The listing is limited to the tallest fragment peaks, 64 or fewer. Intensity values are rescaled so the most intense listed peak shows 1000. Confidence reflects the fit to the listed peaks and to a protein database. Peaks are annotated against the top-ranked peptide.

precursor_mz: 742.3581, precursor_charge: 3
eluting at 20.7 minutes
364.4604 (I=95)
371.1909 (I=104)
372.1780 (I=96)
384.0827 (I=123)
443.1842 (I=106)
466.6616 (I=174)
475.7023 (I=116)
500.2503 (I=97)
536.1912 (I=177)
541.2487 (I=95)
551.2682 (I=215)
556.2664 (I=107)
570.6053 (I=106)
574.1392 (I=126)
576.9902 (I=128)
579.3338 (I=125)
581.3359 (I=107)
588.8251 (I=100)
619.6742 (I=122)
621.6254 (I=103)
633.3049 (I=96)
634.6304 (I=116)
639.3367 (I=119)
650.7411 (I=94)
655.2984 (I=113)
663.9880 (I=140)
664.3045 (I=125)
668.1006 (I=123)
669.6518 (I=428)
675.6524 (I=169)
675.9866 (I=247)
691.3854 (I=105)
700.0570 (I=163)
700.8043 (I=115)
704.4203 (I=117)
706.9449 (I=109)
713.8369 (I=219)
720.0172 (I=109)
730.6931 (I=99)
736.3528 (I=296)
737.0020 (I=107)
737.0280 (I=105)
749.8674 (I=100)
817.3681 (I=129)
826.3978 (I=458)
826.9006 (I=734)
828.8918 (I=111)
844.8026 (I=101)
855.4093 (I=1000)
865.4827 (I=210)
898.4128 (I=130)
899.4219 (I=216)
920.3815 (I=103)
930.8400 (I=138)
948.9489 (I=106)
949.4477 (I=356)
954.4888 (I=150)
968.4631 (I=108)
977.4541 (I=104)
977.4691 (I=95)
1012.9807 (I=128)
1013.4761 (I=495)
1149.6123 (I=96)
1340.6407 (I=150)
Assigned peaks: y8 954.4888, y14^2+ 713.8369, y17^2+ 826.3978, y19^2+ 898.4128, y20^2+ 948.9489, y21^2+ 977.4691, y22^2+ 1012.9807, y22^3+ 675.6524, y21-H2O^2+ 968.4631, b7-H2O 556.2664, precursor-H2O^3+ 736.3528, y22^3+ 13C 675.9866, y17^2+ 13C 826.9006
Likeliest peptide: SLAGTSGPGASSGPSGDHSELVVR [high]
Formula: C91H149N29O36
Calculated monoisotopic mass: 2224.0720 Da
Precursor mass error: -8.8 ppm
Backbone bonds with an ion: 7 of 23
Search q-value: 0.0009

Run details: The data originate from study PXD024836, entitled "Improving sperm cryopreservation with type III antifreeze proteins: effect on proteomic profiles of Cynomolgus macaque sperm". Experimental condition: organism: Macaca fascicularis; material: sperm. The proteins had been digested by trypsin. The experiment used timsTOF Pro as its mass spectrometer.